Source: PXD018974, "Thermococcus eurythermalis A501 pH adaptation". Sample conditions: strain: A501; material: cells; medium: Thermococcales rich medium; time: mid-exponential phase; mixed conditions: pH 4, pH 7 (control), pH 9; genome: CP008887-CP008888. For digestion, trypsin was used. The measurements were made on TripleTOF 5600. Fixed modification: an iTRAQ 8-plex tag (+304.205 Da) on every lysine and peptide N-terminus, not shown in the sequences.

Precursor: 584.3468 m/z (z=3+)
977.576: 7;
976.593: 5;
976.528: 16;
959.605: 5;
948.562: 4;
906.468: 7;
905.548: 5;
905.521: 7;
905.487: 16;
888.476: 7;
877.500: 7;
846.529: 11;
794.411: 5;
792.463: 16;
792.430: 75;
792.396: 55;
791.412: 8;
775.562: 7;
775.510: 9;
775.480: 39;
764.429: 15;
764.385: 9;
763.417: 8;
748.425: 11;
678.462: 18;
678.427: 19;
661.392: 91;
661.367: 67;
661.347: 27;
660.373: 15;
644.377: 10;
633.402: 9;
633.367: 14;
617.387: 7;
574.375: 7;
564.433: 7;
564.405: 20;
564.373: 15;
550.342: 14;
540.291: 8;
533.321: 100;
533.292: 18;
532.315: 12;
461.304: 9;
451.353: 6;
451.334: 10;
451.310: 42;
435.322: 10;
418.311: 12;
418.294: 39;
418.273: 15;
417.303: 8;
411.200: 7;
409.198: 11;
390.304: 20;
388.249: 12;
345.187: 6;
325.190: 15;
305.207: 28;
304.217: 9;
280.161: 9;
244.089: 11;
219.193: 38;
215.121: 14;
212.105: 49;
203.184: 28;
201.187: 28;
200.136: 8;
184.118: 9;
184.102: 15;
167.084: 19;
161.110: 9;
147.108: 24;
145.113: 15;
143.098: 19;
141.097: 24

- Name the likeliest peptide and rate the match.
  {"IDQMLAPNLK": "99%"}

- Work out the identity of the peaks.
  533.321 is b2 | 661.392 is b3 | 792.430 is b4 | 451.310 is y1 | 418.294 is b1 | 305.207 is tag ion | 390.304 is a1 | 564.405 is y2 | 678.462 is y3 | 976.528 is b6 | 325.190 is int. PNL | 764.429 is a4 | 388.249 is y4++ | 846.529 is y5 | 644.377 is b3-NH3 | 633.402 is a3 | 775.510 is y4 | 877.500 is a5 | 888.476 is b5-NH3 | 905.521 is b5 | 959.605 is y6

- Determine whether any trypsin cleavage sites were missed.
  None present.

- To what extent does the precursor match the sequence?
  Against the calculated m/z of 584.3497, the error is -5.0 ppm.

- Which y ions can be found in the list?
  y1, y2, y3, y4, y5 and y6.